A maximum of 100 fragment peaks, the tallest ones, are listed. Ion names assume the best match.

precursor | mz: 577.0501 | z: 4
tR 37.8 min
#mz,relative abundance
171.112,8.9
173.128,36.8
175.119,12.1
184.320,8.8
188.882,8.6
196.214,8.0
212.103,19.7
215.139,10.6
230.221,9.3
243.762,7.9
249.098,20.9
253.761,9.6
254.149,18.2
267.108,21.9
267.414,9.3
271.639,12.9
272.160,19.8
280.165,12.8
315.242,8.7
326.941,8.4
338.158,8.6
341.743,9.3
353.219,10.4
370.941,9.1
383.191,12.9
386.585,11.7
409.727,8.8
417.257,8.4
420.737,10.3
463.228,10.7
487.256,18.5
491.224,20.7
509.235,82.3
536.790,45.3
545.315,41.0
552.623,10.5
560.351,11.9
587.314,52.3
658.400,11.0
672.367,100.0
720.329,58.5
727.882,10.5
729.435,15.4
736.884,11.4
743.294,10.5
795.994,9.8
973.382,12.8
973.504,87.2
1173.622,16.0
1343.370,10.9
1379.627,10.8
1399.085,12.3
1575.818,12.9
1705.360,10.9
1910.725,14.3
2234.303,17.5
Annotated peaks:
* 175.119 = y1 +R
* 417.257 = y3 +NK
* 545.315 = y4 +Q
* 658.400 = y5 +I
* 729.435 = y6 +A
* 973.504 = y8 +DE
* 487.256 = y8(2+)
* 536.790 = y9(2+) +V
* 1173.622 = y10 +T
* 587.314 = y10(2+)
* 672.367 = y12(2+) +GL
* 736.884 = y13(2+) +E
* 267.108 = b2 +EH
* 509.235 = b4 +LE
* 720.329 = b6 +PN
* 420.737 = y7-H2O(2+)
* 727.882 = y13-H2O(2+)
* 249.098 = b2-H2O
* 491.224 = b4-H2O
* 171.112 = int. GL
* 212.103 = int. PN
* 215.139 = int. LT
* 254.149 = int. GLT-H2O
* 272.160 = int. GLT
Shortlist:
  EHLEPNLEGLTVDEAIQNKR (firm, 99%)
Formula: C98H161N29O35
Intensity explained: 66%
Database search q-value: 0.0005
Order not shown by the fragments: E1-H2, L3-E4, P5-N6, G9-L10, D13-E14, N18-K19

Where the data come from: The specimen is from Glycine max. Conditions of this sample: material: seed (soy ingredient); extract: Tris-HCl urea DTT PVPP buffer, tryptic digest. Proteins were digested with trypsin. The fragmentation method was HCD, and the measurements were made on Q Exactive.